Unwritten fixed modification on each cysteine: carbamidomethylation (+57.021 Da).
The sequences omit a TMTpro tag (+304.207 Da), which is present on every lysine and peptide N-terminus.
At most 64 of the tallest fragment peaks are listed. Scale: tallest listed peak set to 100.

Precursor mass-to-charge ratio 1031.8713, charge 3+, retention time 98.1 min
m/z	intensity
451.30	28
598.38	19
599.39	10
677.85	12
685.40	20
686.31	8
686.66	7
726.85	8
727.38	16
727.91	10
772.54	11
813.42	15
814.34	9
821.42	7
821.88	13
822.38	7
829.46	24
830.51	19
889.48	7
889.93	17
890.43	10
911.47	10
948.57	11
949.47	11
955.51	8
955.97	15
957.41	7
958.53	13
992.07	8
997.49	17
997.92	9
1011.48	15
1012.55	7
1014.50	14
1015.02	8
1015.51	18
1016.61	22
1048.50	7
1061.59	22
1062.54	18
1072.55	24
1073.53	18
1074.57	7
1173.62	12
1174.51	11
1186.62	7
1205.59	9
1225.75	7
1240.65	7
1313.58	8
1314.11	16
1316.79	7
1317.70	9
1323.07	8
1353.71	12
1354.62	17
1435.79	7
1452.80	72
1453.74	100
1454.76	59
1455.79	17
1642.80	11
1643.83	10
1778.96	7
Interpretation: ELSNAEIYEVPEVMLGGEGSSFK [99%]
Cleavages seen: 14 of 22; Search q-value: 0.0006; Source protein: Uncharacterized protein (KY5_4213, A0A291QBZ8); Position in protein: 514-536; Species: Streptomyces formicae; Observed mass: 3092.592 Da; Order not shown by the fragments: E1-N4, A5-E6, Y8-E9, P11-V13, M14-L15
Peak annotations:
451.30	28	y1
598.38	19	y2
599.39	10	y2 M+1
677.85	12	?
685.40	20	y3
686.31	8	y3 M+1
686.66	7	?
726.85	8	b10^2
727.38	16	?
727.91	10	?
772.54	11	y4
813.42	15	?
814.34	9	?
821.42	7	?
821.88	13	y13^2
822.38	7	?
829.46	24	y5
830.51	19	?
889.48	7	?
889.93	17	b13^2
890.43	10	?
911.47	10	?
948.57	11	b6
949.47	11	?
955.51	8	?
955.97	15	?
957.41	7	?
958.53	13	y6
992.07	8	?
997.49	17	y7-H2O
997.92	9	?
1011.48	15	b15^2
1012.55	7	?
1014.50	14	?
1015.02	8	?
1015.51	18	y7
1016.61	22	?
1048.50	7	?
1061.59	22	b7
1062.54	18	b7 M+1
1072.55	24	y8
1073.53	18	?
1074.57	7	?
1173.62	12	y19^2
1174.51	11	?
1186.62	7	?
1205.59	9	b20^2
1225.75	7	?
1240.65	7	?
1313.58	8	?
1314.11	16	?
1316.79	7	y10
1317.70	9	?
1323.07	8	?
1353.71	12	b9
1354.62	17	?
1435.79	7	b10-NH3
1452.80	72	b10
1453.74	100	?
1454.76	59	?
1455.79	17	?
1642.80	11	?
1643.83	10	?
1778.96	7	?

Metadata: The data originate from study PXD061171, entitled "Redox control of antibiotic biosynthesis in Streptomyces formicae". The sample originates from Streptomyces formicae. The sample: material: whole-cell biomass; medium: SFM agar; time: 5 days growth. Cleaved with trypsin. The measurements used Orbitrap Eclipse as the mass spectrometer and CID for fragmentation. Expect fragment mass errors of up to 0.5 m/z.